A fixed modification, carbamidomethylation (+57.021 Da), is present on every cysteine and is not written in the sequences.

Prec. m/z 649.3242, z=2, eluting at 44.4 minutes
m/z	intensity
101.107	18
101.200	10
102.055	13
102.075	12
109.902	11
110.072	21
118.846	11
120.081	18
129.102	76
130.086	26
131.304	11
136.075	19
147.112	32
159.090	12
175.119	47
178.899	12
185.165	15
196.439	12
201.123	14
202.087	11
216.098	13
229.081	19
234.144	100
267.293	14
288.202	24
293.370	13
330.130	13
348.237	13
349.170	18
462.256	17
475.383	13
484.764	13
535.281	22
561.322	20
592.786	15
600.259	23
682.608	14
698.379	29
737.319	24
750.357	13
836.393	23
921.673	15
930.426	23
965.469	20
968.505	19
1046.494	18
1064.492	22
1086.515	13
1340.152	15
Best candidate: [+42.0106]-ADTGNVHVIDSK 99%
Molecular formula: C54H88N16O21
Theoretical neutral mass: 1296.6310 Da
Precursor mass error: +2.2 ppm
Explained intensity: 55%
Bond coverage: 8 of 11
Protein's organism: Marchantia polymorpha
Precursor neutral mass: 1296.634 Da
Peak identities: 147.112 y1 | 234.144 y2 | 349.170 y3 | 462.256 y4 | 561.322 y5 | 698.379 y6 | 968.505 y9 | 484.764 y9^2+ | 535.281 y10^2+ | 229.081 b2 | 330.130 b3 | 600.259 b6 | 737.319 b7 | 836.393 b8 | 1064.492 b10 | 129.102 y1-H2O | 130.086 y1-NH3 | 1046.494 b10-H2O | 101.107 K immonium | 110.072 H immonium

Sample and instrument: The material is from Marchantia polymorpha. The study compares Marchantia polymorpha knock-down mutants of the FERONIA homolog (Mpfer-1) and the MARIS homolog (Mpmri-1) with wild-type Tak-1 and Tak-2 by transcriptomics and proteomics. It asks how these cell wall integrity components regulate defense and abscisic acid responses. The sample: run type: fraction series; material: thallus with rhizoids; pooled conditions: Tak-1, Tak-2, Mpfer-1, Mpmri-1; extract: strong cation exchange fractionation; fraction: SCX fraction 7. Protease used: trypsin. Mass spectrometer: Q Exactive Plus. Fragmentation method: HCD.